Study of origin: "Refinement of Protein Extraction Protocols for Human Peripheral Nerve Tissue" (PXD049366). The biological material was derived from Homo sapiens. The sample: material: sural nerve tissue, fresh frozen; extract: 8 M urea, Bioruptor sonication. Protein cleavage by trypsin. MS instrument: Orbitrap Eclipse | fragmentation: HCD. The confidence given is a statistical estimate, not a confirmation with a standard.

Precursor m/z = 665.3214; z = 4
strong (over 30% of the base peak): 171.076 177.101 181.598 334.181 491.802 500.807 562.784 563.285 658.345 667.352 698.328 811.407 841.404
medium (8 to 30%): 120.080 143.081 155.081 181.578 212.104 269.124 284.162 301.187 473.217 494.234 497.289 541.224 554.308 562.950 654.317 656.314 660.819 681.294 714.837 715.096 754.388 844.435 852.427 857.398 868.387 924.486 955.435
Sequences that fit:
* GFPGNPGAP[Oxidation]GSP[Oxidation]GPAGQQGAIGSP[Oxidation]GPAGPR - 0.35
* another sequence or form - 0.65
Peak labels: y5 497.289, y6 554.308, y7 667.352, y7^2 334.181, y8 754.388, y9 811.407, y10 924.486, y19^2 852.427, b5 473.217, b8 698.328, b10 868.387, b11 955.435, b8-NH3 681.294, a2 177.101, p-H2O^4 660.819, int PGN 269.124, int PGNPGA 494.234, imm(F) 120.080